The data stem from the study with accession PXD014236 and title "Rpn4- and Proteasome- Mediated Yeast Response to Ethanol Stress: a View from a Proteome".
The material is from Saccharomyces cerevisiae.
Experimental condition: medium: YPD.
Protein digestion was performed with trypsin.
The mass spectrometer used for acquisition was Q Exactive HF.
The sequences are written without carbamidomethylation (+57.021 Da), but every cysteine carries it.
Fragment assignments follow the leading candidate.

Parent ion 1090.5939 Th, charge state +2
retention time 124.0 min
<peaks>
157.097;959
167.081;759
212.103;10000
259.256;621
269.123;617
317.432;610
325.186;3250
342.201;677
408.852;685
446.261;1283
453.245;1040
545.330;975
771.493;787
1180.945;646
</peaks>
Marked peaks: 446.261 y4 | 545.330 y5 +V | 771.493 y7 +LI | 157.097 b2 +GV | 325.186 b4 +AP | 342.201 int(LDL) | 453.245 int(PNIQ)
Interpretation: GVAPNIQTAEEALDLIVDAIK (prob. 0.90)
Chemical formula: C96H162N24O33
Calculated monoisotopic mass: 2179.1736 Da
Precursor mass error: -0.2 ppm
Bonds covered: 5 of 20
Observed mass: 2179.173 Da
Termini: one end was not made by the enzyme